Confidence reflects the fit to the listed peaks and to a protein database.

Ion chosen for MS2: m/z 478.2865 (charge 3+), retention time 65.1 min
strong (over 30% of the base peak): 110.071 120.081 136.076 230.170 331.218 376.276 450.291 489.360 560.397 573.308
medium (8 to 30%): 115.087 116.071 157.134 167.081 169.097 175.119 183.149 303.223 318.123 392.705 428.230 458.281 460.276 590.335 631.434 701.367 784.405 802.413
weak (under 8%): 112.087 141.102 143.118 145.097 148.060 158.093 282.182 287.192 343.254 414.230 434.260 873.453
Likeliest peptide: [TMT6plex]-LDDQTAALK[TMT6plex]
Confidence: 99%
Formula: C57[13C]8H111N13[15N]2O20
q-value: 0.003
Protein's organism: Synechococcus elongatus
Precursor neutral mass: 1431.838 Da
Fragment assignments: y_1 = 376.28 | y_2 = 489.36 | b_3 = 573.31 | y_3 = 560.40 | intact tag = 230.17 | b_4 = 701.37 | y_4 = 631.43 | b_5-H2O = 784.41 | b_2 = 458.28 | b_5 = 802.41 | b_1 = 343.25 | b_6 = 873.45

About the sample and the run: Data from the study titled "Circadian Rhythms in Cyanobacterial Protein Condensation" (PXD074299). In terms of species, the sample is from Synechococcus elongatus PCC 7942 = FACHB-805. Sample conditions: strain: PCC 7942; time: dawn; extract: insoluble pellet fraction. enzyme=trypsin. The measurements used Orbitrap Fusion Lumos as the mass spectrometer and HCD for fragmentation.